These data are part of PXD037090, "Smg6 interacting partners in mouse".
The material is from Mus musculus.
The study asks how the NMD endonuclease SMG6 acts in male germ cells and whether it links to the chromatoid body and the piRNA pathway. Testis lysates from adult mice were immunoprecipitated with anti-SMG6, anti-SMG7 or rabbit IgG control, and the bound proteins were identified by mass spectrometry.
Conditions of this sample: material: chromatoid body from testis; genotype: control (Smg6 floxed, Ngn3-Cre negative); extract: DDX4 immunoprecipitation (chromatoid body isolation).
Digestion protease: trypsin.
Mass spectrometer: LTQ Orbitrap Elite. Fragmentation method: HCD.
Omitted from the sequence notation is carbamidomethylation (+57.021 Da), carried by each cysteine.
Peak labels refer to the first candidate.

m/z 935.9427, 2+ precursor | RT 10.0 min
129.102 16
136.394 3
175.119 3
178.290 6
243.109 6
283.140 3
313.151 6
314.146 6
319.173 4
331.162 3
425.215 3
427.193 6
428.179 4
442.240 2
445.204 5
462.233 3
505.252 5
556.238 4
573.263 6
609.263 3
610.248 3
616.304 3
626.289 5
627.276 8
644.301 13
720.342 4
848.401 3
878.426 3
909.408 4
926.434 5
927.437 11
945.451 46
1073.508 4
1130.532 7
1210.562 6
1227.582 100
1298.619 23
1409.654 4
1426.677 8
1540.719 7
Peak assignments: y1 175.119, NQ internal 243.109, PGQ internal 283.140, b3-H2O 313.151, NQA internal 314.146, y3 319.173, b3 331.162, b4-H2O 427.193, b4-NH3 428.179, KNQA internal 442.240, b4 445.204, y4 505.252, b5-NH3 556.238, b5 573.263, a6 616.304, b6-H2O 626.289, b6-NH3 627.276, b6 644.301, y6 720.342, y8 848.401, y17(2+) 878.426, b9-NH3 909.408, b9 926.434, prec-NH3(2+) 927.437, y9 945.451, y10 1073.508, y11 1130.532, y12-NH3 1210.562, y12 1227.582, y13 1298.619, y14-NH3 1409.654, y14 1426.677, y15 1540.719
Assignment: DSKNQAPGQPGASQWGSR
How sure: very strong
Formula: C77H119N27O28 | Monoisotopic mass: 1869.8718 Da | Share of listed intensity explained: 90% | Bond coverage: 13 of 17 | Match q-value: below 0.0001 | Source protein: DAZ-associated protein 1 (Dazap1, Q9JII5) | Position in protein: 192-209 | Taxon: Mus musculus | Stretches of unproven order: S2-K3, G11-A12, S13-Q14, G16-S17